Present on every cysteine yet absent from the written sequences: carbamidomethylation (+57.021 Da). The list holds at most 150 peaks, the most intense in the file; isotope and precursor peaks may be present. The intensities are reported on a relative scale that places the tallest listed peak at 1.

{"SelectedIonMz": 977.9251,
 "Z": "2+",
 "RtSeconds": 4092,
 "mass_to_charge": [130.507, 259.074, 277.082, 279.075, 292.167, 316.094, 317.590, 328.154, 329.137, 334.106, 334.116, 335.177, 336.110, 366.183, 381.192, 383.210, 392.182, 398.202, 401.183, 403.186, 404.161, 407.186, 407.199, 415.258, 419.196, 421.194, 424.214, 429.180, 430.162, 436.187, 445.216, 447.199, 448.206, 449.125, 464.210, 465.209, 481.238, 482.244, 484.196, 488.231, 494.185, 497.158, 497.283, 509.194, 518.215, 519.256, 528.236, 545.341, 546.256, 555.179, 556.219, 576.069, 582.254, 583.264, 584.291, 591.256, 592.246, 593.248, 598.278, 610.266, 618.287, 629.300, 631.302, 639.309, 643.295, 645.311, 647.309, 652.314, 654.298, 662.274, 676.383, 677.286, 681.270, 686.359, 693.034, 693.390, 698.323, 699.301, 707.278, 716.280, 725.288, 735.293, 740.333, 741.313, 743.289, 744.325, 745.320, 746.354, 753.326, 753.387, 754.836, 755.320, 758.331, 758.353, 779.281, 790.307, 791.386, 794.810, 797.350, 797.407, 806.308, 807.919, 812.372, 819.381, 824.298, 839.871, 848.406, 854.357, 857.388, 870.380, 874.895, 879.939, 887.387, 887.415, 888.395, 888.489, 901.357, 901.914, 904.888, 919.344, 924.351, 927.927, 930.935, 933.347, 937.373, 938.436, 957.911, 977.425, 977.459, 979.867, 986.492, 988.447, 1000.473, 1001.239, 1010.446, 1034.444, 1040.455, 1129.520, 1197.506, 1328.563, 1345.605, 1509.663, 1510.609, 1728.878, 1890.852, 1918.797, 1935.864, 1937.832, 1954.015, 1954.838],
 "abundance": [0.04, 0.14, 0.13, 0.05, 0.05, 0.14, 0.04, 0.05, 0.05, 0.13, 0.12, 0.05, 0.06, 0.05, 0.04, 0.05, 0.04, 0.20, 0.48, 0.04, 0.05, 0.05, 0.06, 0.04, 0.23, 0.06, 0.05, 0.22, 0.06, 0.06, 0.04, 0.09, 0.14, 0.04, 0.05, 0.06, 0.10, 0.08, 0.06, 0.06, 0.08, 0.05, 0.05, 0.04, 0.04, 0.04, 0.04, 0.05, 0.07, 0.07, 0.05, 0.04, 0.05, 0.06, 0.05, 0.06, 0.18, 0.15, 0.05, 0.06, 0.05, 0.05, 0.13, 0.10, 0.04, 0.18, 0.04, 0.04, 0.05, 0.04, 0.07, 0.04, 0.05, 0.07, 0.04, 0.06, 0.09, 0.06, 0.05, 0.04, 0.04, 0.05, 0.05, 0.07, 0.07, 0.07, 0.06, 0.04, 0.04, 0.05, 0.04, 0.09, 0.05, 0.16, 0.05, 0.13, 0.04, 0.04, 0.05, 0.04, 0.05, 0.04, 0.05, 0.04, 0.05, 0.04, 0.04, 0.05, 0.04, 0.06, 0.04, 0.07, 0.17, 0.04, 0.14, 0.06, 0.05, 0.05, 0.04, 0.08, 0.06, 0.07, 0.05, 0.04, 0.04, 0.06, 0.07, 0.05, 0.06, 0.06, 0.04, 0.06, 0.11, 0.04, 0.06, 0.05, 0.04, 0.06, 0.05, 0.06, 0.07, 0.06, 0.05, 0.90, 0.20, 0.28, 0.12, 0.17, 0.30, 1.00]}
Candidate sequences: {"EM[Oxidation]GIYDTELENYGNYK": "99%"}
Modified residues: oxidation on M2 | Theoretical neutral mass: 1953.8302 Da | Error: +2.8 ppm | Bonds covered: 11 of 15 | Protein match: C-1-tetrahydrofolate synthase, mitochondrial (ade9, O43007) | Protein's organism: Schizosaccharomyces pombe | Measured neutral mass: 1953.836 Da
Annotation:
- y3, 424.214
- y4, 481.238
- y6, 758.353
- y7, 887.387
- y8, 1000.473
- y9, 1129.520
- y11, 1345.605
- y12^2, 754.836
- y14^2, 839.871
- b2, 277.082
- b3, 334.106
- b4, 447.199
- b5, 610.266
- b6, 725.288
- b10, 1197.506
- y2-H2O, 292.167
- y3-NH3, 407.199
- y4-NH3, 464.210
- y6-NH3, 741.313
- y7-NH3, 870.380
- y11-NH3, 1328.563
- y15-NH3^2, 904.888
- b2-H2O, 259.074
- b3-H2O, 316.094
- b4-H2O, 429.180
- b5-CH4SO, 546.256
- b5-H2O, 592.246
- b6-H2O, 707.278
- b8-H2O, 937.373
- a4, 419.196
- precursor, 1954.838
- int IYD, 392.182
- y7 13C, 888.395

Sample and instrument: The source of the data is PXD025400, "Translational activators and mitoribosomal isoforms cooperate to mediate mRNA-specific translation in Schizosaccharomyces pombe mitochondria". Organism(s): Schizosaccharomyces pombe 927. Anti-cMyc immunoprecipitation from mitochondria (Mg2+), short SDS-PAGE migration, Coomassie staining, in-gel trypsin digestion; nanoElute C18 Aurora column 100 min gradient, timsTOF Pro PASEF DDA, m/z 100-1700. Conditions of this sample: material: mitochondria; extract: anti-cMyc immunoprecipitate. Proteins were cut into peptides with trypsin. Data were collected on timsTOF Pro.